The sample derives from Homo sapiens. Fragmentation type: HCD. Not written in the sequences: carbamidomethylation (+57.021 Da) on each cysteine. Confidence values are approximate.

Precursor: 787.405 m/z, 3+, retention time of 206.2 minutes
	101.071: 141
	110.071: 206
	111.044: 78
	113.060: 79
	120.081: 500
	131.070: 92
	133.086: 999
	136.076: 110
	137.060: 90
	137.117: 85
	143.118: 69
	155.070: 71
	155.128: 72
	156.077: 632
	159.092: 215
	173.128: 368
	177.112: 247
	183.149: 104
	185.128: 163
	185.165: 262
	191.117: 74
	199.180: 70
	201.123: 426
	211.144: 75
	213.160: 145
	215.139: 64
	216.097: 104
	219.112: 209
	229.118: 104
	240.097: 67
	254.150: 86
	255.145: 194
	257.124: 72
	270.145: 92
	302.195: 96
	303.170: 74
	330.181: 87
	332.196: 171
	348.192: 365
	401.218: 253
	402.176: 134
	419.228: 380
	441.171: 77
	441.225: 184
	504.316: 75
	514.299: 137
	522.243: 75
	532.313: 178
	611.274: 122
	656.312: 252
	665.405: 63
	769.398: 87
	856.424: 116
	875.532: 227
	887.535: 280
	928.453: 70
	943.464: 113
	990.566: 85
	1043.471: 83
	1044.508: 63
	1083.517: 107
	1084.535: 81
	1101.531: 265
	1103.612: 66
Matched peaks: 156.077 (y1+); 255.145 (y2+); 441.225 (y3+); 656.312 (y5+); 769.398 (y6+); 856.424 (y7+); 943.464 (y8+); 1044.508 (y9+); 1101.531 (y10+); 201.123 (b2+); 348.192 (b3+); 419.228 (b4+); 532.313 (b5+); 1083.517 (y10-H2O+); 330.181 (b3-H2O+); 401.218 (b4-H2O+); 514.299 (b5-H2O+); 173.128 (a2+); 504.316 (a5+); 185.128 (internal AL); 185.165 (internal LV-CO); 191.117 (internal FA-CO); 213.160 (internal LV); 216.097 (internal SQ); 219.112 (internal FA); 332.196 (internal LFA); 402.176 (internal SQW); 101.071 (Imm-Q); 110.071 (Imm-H); 120.081 (Imm-F); 159.092 (Imm-W)
Best match: SLFALVGTN(+0.98)GQGIGTSSLSQWVH
Probability correct: 75%
Alternatives: SLFALVGTNGQGIGTSSLSQWVH with an M+1 precursor (15%); SLFALVGTNGQ(+0.98)GIGTSSLSQWVH (10%)
Organism: Homo sapiens
Observed mass: 2359.193 Da